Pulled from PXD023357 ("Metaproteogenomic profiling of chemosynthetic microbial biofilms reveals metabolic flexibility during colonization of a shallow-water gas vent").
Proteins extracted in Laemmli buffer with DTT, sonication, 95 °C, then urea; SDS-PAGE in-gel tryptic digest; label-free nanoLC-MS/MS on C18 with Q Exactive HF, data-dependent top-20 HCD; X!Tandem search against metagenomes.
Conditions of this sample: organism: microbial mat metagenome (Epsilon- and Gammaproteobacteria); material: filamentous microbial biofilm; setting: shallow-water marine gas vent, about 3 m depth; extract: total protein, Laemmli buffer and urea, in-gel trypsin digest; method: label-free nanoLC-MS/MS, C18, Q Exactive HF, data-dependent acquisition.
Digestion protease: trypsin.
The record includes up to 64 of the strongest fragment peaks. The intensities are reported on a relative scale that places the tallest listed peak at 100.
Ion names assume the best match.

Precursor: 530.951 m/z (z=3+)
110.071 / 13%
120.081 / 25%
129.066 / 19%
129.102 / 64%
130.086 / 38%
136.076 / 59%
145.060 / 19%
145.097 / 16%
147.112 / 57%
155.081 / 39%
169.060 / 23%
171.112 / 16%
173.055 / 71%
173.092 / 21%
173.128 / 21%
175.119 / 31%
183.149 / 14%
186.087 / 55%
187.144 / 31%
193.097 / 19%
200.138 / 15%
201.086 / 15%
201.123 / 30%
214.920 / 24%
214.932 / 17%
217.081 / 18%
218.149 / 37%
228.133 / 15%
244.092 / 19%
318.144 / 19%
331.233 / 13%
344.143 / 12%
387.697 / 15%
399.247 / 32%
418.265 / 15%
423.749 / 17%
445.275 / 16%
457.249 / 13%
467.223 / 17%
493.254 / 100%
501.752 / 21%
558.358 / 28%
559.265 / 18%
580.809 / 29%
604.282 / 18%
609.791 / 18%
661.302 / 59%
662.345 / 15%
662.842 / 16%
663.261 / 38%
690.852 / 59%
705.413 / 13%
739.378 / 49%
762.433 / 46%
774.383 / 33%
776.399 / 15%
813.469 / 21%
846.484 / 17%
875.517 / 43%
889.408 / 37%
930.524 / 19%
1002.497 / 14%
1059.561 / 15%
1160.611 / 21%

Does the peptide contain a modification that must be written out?
Nope.

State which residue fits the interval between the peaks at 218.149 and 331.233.
The step is 113.084; leucine or isoleucine (L/I) has residue mass 113.084 and matches it.

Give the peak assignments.
129.102 (y1-H2O) | 130.086 (y1-NH3) | 136.076 (imm Y) | 147.112 (y1) | 183.149 (a2) | 200.138 (y2-H2O) | 201.123 (y2-NH3) | 218.149 (y2) | 318.144 (internal PGY) | 331.233 (y3) | 399.247 (y7-H2O++) | 445.275 (y4) | 457.249 (y8-NH3++) | 493.254 (y13+++) | 558.358 (y5) | 580.809 (y10++) | 662.345 (y11++) | 662.842 (y11++ isotope) | 663.261 (internal PGYTED) | 690.852 (y12++) | 739.378 (y13++) | 930.524 (y8) | 1059.561 (y9) | 1160.611 (y10)

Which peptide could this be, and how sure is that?
* IPGYTEDEKLNIAK	99%
Further peaks fit a co-eluting peptide: DGAETDLDLGHYER [z=3] - 173.055 (b2) | 175.119 (y1) | 244.092 (b3) | 467.223 (y3) | 604.282 (y4) | 661.302 (y5) | 774.383 (y6) | 889.408 (y7) | 1002.497 (y8)